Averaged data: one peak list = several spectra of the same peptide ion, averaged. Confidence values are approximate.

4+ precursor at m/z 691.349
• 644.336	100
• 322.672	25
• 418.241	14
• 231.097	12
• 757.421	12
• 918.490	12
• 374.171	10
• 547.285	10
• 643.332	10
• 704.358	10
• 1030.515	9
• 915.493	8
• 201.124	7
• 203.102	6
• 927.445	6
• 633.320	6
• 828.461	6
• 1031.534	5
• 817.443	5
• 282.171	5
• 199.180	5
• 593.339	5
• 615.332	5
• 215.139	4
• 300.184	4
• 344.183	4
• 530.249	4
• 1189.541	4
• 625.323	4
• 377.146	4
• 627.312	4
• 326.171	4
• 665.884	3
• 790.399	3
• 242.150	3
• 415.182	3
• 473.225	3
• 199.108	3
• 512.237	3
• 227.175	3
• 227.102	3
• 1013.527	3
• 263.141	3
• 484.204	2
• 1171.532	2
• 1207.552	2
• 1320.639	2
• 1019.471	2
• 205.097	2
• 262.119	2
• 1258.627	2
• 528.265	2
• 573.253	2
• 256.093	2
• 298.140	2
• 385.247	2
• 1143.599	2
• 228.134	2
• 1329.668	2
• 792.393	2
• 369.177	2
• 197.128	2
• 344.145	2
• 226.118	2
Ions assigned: 418.241 is y(4)+ | 547.285 is y(5)+ | 644.336 is y(6)+ | 322.672 is y(6)++ | 757.421 is y(7)+ | 828.461 is y(8)+ | 915.493 is y(9)+ | 1030.515 is y(10)+ | 1143.599 is y(11)+ | 1258.627 is y(12)+ | 1329.668 is y(13)+ | 231.097 is b(2)+ | 344.183 is b(3)+ | 473.225 is b(4)+ | 530.249 is b(5)+ | 643.332 is b(6)+ | 790.399 is b(7)+ | 1019.471 is b(9)+ | 1207.552 is b(11)+ | 1320.639 is b(12)+ | 627.312 is y(6)-NH3+ | 326.171 is b(3)-H2O+ | 512.237 is b(5)-H2O+ | 625.323 is b(6)-H2O+ | 1189.541 is b(11)-H2O+ | 203.102 is a(2)+ | 615.332 is a(6)+ | 197.128 is int(TL-H2O) | 199.108 is int(PE-CO) | 199.180 is int(LL-CO) | 215.139 is int(TL) | 227.102 is int(PE) | 227.175 is int(LL) | 262.119 is int(FN) | 344.145 is int(DLD) | 377.146 is int(FND) | 415.182 is int(ADLD) | 1031.534 is y(10)+ iso1
Proposed peptide: TELEGIFNDSTLLADLDSALPEGSVR 0.99
Modifications: none | Elemental formula: C119H192N30O45 | Explained intensity: 74% | Bond coverage: 19 of 25 | Source protein: Formyltetrahydrofolate deformylase (purU, P37051) | Location: 52-77 | Organism: Escherichia coli | Residues the ladder does not order: T1-E2, N8-D9, S10-T11, G23-R26

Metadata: The origin of the sample is Escherichia coli. Note that fragmentation was by HCD.